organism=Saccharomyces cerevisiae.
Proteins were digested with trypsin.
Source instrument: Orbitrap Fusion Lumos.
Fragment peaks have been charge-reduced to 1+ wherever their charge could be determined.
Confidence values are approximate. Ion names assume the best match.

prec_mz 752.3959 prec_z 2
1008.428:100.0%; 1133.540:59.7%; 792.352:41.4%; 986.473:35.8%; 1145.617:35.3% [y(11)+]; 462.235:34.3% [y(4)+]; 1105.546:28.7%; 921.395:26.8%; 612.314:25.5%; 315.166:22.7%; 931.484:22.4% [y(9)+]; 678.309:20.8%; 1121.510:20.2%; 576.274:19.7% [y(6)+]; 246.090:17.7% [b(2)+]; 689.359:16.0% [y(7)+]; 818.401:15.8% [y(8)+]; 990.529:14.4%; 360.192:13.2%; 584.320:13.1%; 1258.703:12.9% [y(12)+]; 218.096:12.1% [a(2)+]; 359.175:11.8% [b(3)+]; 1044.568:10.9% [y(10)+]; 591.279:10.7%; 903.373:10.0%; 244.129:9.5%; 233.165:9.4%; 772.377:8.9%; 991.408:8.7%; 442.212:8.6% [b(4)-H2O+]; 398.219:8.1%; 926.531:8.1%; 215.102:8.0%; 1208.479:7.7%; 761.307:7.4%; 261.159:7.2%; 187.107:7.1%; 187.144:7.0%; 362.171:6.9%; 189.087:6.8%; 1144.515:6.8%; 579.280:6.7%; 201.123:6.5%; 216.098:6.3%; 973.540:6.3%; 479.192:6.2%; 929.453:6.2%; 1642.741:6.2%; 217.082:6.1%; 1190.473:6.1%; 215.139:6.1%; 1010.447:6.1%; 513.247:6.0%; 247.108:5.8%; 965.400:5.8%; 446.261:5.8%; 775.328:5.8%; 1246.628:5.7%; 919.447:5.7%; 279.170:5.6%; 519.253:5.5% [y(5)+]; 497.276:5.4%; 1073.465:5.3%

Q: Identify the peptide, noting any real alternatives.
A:
  NMITLLELGGNNSK (prob. 99%)

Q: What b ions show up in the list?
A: b2 and b3.

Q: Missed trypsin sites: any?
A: None present.

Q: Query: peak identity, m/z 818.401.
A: The ion y(8)+ gives the peak at m/z 818.401; it corresponds to the last 8 residues (ELGGNNSK), charge 1+.